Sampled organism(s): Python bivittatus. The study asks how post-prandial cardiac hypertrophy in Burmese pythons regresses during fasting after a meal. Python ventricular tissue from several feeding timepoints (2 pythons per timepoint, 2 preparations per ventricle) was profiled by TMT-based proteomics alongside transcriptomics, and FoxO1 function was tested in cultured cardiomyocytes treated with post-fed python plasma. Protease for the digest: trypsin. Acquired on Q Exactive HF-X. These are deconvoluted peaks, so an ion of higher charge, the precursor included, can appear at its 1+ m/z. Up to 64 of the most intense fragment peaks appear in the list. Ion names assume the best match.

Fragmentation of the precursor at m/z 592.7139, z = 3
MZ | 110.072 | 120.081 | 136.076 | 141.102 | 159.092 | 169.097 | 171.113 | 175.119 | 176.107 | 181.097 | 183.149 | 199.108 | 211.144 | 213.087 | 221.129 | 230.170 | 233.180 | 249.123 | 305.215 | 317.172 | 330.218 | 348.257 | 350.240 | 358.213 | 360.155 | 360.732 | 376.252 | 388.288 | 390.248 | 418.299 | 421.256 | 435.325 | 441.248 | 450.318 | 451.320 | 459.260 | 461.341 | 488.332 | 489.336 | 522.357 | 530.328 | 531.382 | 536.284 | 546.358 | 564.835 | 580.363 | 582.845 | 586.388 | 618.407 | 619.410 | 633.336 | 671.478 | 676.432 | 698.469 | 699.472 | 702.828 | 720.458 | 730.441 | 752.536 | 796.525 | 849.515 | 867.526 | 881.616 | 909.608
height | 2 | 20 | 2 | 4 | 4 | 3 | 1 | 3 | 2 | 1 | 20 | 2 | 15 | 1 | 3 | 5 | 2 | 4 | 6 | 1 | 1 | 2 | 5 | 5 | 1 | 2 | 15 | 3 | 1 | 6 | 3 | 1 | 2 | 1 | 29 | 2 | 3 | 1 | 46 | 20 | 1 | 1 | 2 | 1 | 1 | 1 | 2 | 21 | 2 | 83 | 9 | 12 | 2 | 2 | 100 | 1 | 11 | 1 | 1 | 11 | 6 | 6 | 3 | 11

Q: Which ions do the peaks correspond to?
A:
immonium F: 120.08
internal-PA-CO: 141.10
internal-PA: 169.10
internal-TP-CO: 171.11
internal-TP-H2O: 181.10
internal-LP-CO: 183.15
internal-TP: 199.11
internal-LP: 211.14
internal-FT-CO: 221.13
internal-FT: 249.12
intact tag: 305.22
a1: 348.26
internal-PIF: 358.21
y4++: 360.73
b1: 376.25
y1: 451.32
internal-PIFT: 459.26
a2: 461.34
b2: 489.34
y2: 522.36
y7-H2O++: 530.33
b3: 586.39
y3: 619.41
a4: 671.48
b4: 699.47
y4: 720.46
b5: 796.53
y5-H2O: 849.52
y5: 867.53
a6: 881.62
b6: 909.61

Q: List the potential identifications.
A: (+304.21)-ALPLPIFTPAK(+304.21) [very strong]

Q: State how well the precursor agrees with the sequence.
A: Compared with the calculated m/z (592.7142), the error amounts to -0.4 ppm.

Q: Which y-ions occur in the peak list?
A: y1, y2, y3, y4 and y5.